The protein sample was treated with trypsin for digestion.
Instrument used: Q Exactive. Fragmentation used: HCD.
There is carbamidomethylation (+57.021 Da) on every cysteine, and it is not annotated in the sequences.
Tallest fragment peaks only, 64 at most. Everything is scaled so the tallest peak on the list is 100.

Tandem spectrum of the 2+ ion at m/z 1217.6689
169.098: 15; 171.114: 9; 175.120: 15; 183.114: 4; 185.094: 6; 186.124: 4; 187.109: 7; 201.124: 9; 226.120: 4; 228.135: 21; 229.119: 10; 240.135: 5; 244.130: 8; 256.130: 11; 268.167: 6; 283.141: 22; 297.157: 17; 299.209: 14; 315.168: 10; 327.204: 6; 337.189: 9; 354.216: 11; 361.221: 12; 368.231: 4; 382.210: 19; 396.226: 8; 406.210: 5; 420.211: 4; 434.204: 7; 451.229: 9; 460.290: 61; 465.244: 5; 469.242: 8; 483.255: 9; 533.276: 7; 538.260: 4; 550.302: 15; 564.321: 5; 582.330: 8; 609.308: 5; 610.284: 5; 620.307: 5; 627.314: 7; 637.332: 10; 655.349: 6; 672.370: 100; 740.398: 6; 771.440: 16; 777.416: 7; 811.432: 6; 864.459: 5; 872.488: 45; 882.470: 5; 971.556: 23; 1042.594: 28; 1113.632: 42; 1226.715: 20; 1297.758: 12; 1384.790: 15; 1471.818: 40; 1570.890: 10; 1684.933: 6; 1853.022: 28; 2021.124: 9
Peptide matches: none found
Observed mass: 2433.323 Da